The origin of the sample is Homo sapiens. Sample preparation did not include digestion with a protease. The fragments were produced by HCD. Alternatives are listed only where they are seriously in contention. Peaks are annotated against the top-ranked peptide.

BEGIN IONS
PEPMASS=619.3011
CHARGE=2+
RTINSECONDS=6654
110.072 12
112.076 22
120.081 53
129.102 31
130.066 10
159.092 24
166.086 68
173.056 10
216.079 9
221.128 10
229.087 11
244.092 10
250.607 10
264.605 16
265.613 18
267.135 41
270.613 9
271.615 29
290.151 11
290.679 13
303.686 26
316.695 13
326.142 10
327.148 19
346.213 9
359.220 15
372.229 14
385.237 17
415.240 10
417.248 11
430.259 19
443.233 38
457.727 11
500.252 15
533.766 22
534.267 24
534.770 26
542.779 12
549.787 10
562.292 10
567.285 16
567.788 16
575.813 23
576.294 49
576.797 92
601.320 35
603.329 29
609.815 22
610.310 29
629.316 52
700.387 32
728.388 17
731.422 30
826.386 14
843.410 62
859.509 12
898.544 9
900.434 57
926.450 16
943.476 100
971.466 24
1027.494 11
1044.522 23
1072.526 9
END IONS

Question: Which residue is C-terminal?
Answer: Phenylalanine, F.

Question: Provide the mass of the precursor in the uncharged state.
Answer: Mass (neutral) 1236.588 Da, computed as (m/z − 1.00728) × 2.

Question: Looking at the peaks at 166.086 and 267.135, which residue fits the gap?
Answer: That is a gap of 101.049, so it matches threonine (T) (residue mass 101.048).

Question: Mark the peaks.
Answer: 166.086 = y1 +F | 267.135 = y2 +T | 443.233 = b4 | 629.316 = b5 +W | 728.388 = b6 +V | 843.410 = b7 +D | 900.434 = b8 +G | 971.466 = b9 +A | 1072.526 = b10 +T | 826.386 = b7-NH3 | 415.240 = a4 | 601.320 = a5 | 700.387 = a6 | 943.476 = a9 | 1044.522 = a10 | 244.092 = internal DGA | 120.081 = imm F | 159.092 = imm W

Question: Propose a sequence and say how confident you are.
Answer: RTGQWVDGATF (0.99)

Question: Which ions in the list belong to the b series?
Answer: b4, b5, b6, b7, b8, b9 and b10.

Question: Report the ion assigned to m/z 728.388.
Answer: The peak at m/z 728.388 is the ion b6, which here means the first 6 residues (RTGQWV), charge 1+.

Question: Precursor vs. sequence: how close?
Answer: Computed m/z 619.3016, giving -0.9 ppm error.

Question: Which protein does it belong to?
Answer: C-type lectin domain family 2 member B (CLEC2B, Q92478), residues 101 to 111.